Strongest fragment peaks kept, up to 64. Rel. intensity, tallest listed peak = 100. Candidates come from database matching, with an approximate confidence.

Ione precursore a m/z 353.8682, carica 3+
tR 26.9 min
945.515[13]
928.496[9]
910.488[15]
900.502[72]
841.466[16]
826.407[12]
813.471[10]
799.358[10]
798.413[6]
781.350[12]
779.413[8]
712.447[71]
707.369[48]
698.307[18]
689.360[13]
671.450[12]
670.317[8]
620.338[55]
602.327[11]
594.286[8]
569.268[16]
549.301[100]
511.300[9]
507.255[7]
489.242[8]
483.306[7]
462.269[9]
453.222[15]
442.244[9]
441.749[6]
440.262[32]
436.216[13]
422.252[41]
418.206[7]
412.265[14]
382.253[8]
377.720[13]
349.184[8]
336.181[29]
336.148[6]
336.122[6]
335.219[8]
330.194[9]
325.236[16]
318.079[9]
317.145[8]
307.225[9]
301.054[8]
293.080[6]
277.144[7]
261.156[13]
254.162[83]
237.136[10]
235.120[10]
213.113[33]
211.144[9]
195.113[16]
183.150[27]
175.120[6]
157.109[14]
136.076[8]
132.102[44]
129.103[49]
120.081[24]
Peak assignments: 132.102 y1, 462.269 y4, 549.301 y5, 620.338 y6, 707.369 y7, 254.162 b2, 440.262 b4, 511.300 b5, 377.720 b7++, 841.466 b8, 928.496 b9, 602.327 y6-H2O, 689.360 y7-H2O, 237.136 b2-NH3, 335.219 b3-H2O, 422.252 b4-H2O, 910.488 b9-H2O, 325.236 a3, 412.265 a4, 483.306 a5, 813.471 a8, 900.502 a9, 418.206 internal SRSS
Possible identities: {"RPVSASRSSL": "confident"}
Modified residues: none
Theoretical neutral mass: 1058.5833 Da
Precursor error: -0.5 ppm
Share of listed intensity explained: 53%
Bonds covered: 8 of 9
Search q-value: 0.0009
Source protein: Emerin (EMD, P50402)
Location: 168-177
Order not shown by the fragments: R1-P2

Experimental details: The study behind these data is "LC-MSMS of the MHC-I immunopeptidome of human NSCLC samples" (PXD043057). The sample was sourced from Homo sapiens. No protease was added before measurement. Tandem mass spectra were obtained on orbitrap.